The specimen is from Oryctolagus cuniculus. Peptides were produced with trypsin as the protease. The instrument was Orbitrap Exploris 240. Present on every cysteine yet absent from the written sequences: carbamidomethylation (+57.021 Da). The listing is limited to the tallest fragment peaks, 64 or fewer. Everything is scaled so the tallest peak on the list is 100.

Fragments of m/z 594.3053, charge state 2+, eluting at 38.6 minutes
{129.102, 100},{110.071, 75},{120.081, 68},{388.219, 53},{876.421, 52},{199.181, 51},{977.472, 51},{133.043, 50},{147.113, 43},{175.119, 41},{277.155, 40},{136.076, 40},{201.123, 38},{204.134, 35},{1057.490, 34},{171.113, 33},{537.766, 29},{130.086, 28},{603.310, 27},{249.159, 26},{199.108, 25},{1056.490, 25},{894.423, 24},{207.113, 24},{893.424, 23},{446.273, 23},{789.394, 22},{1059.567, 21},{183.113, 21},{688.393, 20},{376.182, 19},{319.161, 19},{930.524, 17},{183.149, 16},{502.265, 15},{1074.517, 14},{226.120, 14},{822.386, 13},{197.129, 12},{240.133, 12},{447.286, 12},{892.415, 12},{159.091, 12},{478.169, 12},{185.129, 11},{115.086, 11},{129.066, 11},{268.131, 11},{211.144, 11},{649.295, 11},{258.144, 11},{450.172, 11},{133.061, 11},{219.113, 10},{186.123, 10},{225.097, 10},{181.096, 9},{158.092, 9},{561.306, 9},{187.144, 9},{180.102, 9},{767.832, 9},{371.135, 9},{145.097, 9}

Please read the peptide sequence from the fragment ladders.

From precursor m/z 594.3053 and charge 2+, the neutral mass comes to 1186.596 Da.

y ladder from the C-terminus, baseline water + proton = 19.018:
y1 147.113: +128.095 = K
y2 204.134: +57.021 = G
y4 388.219: +184.085 = tentatively P + S, order unknown
y5 502.265: +114.046 = N
y6 603.310: +101.045 = T
y7 789.394: +186.084 = W
y8 876.421: +87.027 = S
y9 977.472: +101.051 = T
y10 1074.517: +97.045 = P
Intact peptide (MH+) less the final y ion: 113.09 = L/I

Reading, N- to C-terminus: LPTSWTN<gap 184.085>GK (unresolved stretches are given as masses). I and L are not distinguished.

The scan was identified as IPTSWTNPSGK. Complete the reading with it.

The gap of 184.085 is PS, calculated 184.085.
The peptide's calculated mass is 1186.598 Da.

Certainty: confident, 99%
Ions assigned:
129.102 y1-H2O
130.086 y1-NH3
147.113 y1
159.091 immonium W
183.149 a2
186.123 y2-H2O
204.134 y2
211.144 b2
388.219 y4
502.265 y5
537.766 y10 2+
603.310 y6
789.394 y7
876.421 y8
977.472 y9
1057.490 y10-NH3
1074.517 y10